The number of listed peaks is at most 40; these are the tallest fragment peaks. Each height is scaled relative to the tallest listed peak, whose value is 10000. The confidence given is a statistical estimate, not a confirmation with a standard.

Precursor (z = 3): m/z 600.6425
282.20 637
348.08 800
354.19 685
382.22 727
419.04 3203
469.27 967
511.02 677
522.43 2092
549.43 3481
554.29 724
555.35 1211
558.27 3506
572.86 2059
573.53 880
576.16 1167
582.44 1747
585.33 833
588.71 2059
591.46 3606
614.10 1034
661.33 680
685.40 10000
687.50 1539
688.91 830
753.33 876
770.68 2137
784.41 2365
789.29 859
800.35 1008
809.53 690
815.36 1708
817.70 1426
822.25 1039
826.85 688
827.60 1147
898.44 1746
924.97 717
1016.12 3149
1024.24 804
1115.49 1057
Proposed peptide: VATTTVSELNVYDM(ox)LK
Estimated confidence: fairly high, 90%
Theoretical neutral mass: 1798.9023 Da | Error: +1.9 ppm | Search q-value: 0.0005 | Source protein: Large ribosomal subunit protein uL4 (rplD, A0A5D0WNM9) | Location: 172-187 | Taxon: Acetobacterium wieringae | Neutral mass: 1798.906 Da
Labelled peaks:
m/z 685.40: y5
m/z 558.27: b11 2+
m/z 549.43: b11-H2O 2+
m/z 784.41: y6
m/z 770.68: b14 2+
m/z 522.43: y4
m/z 898.44: y7
m/z 815.36: y14 2+
m/z 555.35: b6-H2O
m/z 827.60: b15 2+
m/z 1115.49: b11
m/z 573.53: b6
m/z 789.29: b8

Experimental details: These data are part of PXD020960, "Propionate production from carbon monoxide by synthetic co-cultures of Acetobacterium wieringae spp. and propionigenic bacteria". Species in the dataset: Acetobacterium wieringae and Anaerotignum neopropionicum DSM 3847. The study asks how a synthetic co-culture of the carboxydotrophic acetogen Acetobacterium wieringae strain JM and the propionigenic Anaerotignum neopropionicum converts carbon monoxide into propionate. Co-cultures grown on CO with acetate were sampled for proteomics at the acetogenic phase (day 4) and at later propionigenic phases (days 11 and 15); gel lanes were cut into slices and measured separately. Recorded for this sample: strain: Acetobacterium wieringae strain JM + Anaerotignum neopropionicum DSM 3847; material: cell pellet; treatment: carbon monoxide with 20 mM acetate; medium: basal medium with 1 mM formate, 0.1 g/L yeast extract, 20 mM acetate, CO/N2/CO2 (50:30:20) headspace; time: day 15; extract: SDS lysate, in-gel trypsin digest; fraction: gel slice 3. Enzyme used for proteolysis: trypsin. Acquisition: CID on LTQ Orbitrap. Fragment m/z values are accurate only to about 0.5.